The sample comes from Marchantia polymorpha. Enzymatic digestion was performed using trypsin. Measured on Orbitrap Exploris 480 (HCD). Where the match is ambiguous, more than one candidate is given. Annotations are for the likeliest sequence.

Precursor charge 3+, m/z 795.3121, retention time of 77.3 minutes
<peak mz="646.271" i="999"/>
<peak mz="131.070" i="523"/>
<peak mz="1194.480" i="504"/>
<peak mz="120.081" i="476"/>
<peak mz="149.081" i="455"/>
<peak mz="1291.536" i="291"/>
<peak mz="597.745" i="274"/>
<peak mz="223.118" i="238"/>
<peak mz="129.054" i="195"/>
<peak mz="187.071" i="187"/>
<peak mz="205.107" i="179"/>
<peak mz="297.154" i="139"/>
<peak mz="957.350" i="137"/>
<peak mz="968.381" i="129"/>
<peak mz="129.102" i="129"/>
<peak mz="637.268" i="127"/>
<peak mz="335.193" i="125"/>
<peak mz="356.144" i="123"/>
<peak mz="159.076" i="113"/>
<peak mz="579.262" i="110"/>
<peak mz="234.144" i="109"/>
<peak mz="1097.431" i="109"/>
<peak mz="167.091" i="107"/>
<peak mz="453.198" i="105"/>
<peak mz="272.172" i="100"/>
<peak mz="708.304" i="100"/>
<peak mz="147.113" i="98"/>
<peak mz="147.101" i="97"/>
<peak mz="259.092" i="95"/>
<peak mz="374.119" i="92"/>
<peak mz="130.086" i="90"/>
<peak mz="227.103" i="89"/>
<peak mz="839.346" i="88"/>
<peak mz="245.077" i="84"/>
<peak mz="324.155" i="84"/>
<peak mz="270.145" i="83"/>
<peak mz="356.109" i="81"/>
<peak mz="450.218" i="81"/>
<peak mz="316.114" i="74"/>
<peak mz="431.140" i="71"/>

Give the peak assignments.
y1 = 147.11 | y2 = 234.14 | y3 = 335.19 | y4 = 450.22 | y5 = 579.26 | y6 = 708.30 | y7 = 839.35 | y8 = 968.38 | y9 = 1097.43 | y10 = 1194.48 | y10 2+ = 597.75 | y11 = 1291.54 | y11 2+ = 646.27 | b2 = 187.07 | y1-H2O = 129.10 | y1-NH3 = 130.09 | y11-H2O 2+ = 637.27 | a2 = 159.08 | internal PE = 227.10 | internal ED = 245.08 | internal EE = 259.09 | internal GEE = 316.11 | internal PPE = 324.16 | internal EED-H2O = 356.11 | internal PEE = 356.14 | internal EED = 374.12 | internal GEED = 431.14 | internal PPEE = 453.20 | immonium F = 120.08

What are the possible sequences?
DAFGEEDEEAPPEEMEEDTSK
How sure: 0.99

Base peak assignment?
The peak at m/z 646.271 is y11 2+: the last 11 residues (PPEEMEEDTSK), charge 2+.